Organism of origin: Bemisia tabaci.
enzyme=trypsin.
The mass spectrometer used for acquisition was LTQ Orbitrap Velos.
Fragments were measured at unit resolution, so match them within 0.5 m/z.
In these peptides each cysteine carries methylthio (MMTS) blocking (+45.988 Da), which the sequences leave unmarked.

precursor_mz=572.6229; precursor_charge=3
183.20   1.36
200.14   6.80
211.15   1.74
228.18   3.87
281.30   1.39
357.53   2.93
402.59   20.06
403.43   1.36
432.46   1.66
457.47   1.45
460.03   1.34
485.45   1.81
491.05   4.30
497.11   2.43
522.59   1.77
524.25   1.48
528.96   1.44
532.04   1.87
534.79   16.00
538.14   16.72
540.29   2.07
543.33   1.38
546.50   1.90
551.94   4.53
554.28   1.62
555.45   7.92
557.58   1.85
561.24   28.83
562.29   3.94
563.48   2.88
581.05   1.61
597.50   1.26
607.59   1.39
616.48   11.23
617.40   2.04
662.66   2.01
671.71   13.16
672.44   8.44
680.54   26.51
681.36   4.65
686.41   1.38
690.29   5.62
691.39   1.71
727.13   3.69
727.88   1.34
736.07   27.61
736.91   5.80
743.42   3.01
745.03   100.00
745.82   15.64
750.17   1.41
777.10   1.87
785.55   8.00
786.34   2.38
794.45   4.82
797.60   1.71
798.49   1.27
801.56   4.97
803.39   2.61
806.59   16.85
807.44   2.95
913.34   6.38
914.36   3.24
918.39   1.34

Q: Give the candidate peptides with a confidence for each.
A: NLEQANKDLEEREK (99%)

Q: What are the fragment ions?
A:
m/z 561.24: y4
m/z 690.29: y5
m/z 803.39: y6
m/z 402.59: y6^2+
m/z 616.48: y10^2+
m/z 680.54: y11^2+
m/z 745.03: y12^2+
m/z 801.56: y13^2+
m/z 534.79: y13^3+
m/z 228.18: b2
m/z 913.34: b8
m/z 785.55: b13^2+
m/z 736.07: y12-18^2+
m/z 538.14: b5-18
m/z 200.14: a2
m/z 671.71: y11-18^2+ or y11-17^2+
m/z 562.29: y4 13C
m/z 691.39: y5 13C
m/z 914.36: b8 13C

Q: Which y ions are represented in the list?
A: y4, y5, y6, y10, y11, y12 and y13.

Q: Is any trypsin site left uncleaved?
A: The missed-cleavage count is 2, with no cut after K7 and R12.